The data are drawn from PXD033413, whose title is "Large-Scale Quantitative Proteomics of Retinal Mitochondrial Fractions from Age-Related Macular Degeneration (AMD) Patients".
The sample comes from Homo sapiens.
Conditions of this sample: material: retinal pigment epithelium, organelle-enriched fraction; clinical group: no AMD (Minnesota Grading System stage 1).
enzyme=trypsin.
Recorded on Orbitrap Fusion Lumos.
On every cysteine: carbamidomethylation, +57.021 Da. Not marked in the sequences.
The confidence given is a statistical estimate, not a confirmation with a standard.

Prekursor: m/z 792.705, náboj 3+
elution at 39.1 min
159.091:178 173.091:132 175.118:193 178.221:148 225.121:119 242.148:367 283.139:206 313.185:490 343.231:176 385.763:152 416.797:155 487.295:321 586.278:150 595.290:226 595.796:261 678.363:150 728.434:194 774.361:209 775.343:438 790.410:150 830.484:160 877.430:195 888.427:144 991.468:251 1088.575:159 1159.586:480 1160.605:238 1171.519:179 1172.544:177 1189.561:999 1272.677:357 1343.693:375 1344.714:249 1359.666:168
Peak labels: {"y4": 487.30, "y7 +TSD": 790.41, "y8 +S": 877.43, "y9 +N": 991.47, "y11 +PT": 1189.56, "y11++": 595.29, "y13 +GL": 1359.67, "y17++": 888.43, "b2 +AT": 173.09, "y11-NH3": 1172.54, "y11-H2O++": 586.28, "b3-H2O": 283.14, "imm(W)": 159.09, "y11++ 13C": 595.80}
Putative peptide: ATQWNSAEEGLPTNSTSDSRPK - highly likely
Modified residues: none; Explained intensity: 42%; Precursor neutral mass: 2375.093 Da